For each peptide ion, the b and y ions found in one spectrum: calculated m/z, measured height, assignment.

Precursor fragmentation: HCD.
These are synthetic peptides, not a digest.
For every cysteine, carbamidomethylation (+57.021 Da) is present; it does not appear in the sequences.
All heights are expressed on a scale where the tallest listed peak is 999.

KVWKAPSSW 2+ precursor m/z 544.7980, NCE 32
205.097	457	y1
228.171	157	b2
292.129	414	y2
379.161	43	y3
399.237	29	b7++
414.250	128	b3
442.753	57	b8++
476.214	770	y4
542.345	100	b4
547.251	500	y5
613.382	200	b5
675.346	285	y6
710.435	14	b6
797.467	100	b7
861.425	999	y7
884.499	200	b8
960.494	314	y8

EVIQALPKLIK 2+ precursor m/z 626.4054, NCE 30
147.113	320	y1
229.118	829	b2
260.197	140	y2
342.202	130	b3
373.281	80	y3
455.808	200	y8++
470.261	70	b4
501.376	10	y4
512.350	799	y9++
541.298	150	b5
561.884	60	y10++
598.429	819	y5
654.382	70	b6
711.513	420	y6
782.550	999	y7
910.608	669	y8
992.614	90	b9
1023.693	390	y9
1105.698	60	b10

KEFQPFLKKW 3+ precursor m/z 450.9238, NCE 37
205.097	281	y1
231.147	62	y3++
258.145	156	b2
267.140	31	b4++
333.192	999	y2
405.213	531	b3
409.750	125	y6++
461.287	500	y3
533.272	312	b4
574.371	343	y4
630.325	94	b5
721.440	187	y5
818.492	219	y6
890.477	31	b7

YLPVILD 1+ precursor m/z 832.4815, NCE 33
247.129	150	y2
277.155	699	b2
360.213	170	y3
374.207	649	b3
459.281	50	y4
473.276	839	b4
556.334	999	y5
586.360	430	b5
699.444	70	b6

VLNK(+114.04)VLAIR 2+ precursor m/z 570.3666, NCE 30
175.119	330	y1
213.160	330	b2
288.203	160	y2
327.203	70	b3
359.240	440	y3
407.269	140	y6++
464.290	599	y7++
472.324	529	y4
520.832	390	y8++
569.341	130	b4
571.393	639	y5
668.409	90	b5
781.493	110	b6
813.531	360	y6
852.530	60	b7
927.573	999	y7
1040.657	90	y8

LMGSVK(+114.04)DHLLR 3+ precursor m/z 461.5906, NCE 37
175.119	500	y1
245.132	60	b2
269.677	40	y4++
288.203	330	y2
302.153	20	b3
327.190	20	y5++
401.287	310	y3
448.259	300	y6++
497.793	190	y7++
538.346	999	y4
541.309	210	y8++
569.820	180	y9++
635.340	80	y10++
653.373	909	y5
895.511	629	y6
994.579	100	y7
1081.611	50	y8
1138.633	90	y9

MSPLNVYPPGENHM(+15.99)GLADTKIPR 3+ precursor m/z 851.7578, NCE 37
175.119	105	y1
219.080	70	b2
272.172	508	y2
316.133	53	b3
385.256	105	y3
429.217	53	b4
513.351	70	y4
543.260	53	b5
614.398	824	y5
627.835	53	y11++
642.328	105	b6
684.856	18	y12++
729.425	123	y6
777.888	105	y14++
800.462	175	y7
805.391	35	b7
826.415	263	y15++
874.941	999	y16++
913.547	70	y8
956.473	140	y17++
970.568	368	y9
1063.028	18	y19++
1117.603	70	y10
1185.561	18	b11
1254.662	35	y11
1368.705	18	y12
1554.769	35	y14
1651.822	70	y15

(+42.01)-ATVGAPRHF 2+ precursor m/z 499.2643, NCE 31
166.086	30	y1
215.103	270	b2
278.653	40	y4++
303.145	30	y2
314.171	90	b3
342.682	80	y6++
371.193	120	b4
392.217	130	y7++
416.725	20	b8++
442.230	20	b5
442.741	80	y8++
556.299	300	y4
627.336	130	y5
684.358	999	y6
695.383	30	b7
783.426	180	y7
832.442	20	b8
884.474	20	y8

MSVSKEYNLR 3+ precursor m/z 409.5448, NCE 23
219.080	60	b2
402.246	20	y3
411.727	40	y6++
455.243	210	y7++
504.777	290	y8++
548.293	999	y9++
565.309	40	y4
694.352	70	y5
822.447	20	y6
909.479	50	y7